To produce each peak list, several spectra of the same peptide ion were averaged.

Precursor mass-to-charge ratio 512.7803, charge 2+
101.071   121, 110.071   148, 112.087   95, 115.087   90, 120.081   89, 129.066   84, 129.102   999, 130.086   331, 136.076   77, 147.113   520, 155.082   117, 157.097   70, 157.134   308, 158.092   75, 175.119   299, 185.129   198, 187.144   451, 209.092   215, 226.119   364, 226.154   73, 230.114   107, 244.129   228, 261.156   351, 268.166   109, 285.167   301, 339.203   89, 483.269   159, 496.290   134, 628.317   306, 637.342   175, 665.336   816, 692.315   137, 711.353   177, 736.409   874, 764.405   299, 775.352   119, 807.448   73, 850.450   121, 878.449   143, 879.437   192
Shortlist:
  GARPEPGVNK [0.99]
Mods: none
Theoretical neutral mass: 1023.5461 Da
Bonds covered: 5 of 9
Protein's organism: Escherichia coli
Interpreted peaks:
- y1, 147.113
- y2, 261.156
- b2, 129.066
- b3, 285.167
- b7, 665.336
- b8, 764.405
- b9, 878.449
- y1-H2O, 129.102
- y1-NH3, 130.086
- y2-NH3, 244.129
- a2, 101.071
- a7, 637.342
- a8, 736.409
- a9, 850.450
- R-NH3 immonium, 112.087

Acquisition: Species of origin: Escherichia coli. MS/MS fragmentation: HCD.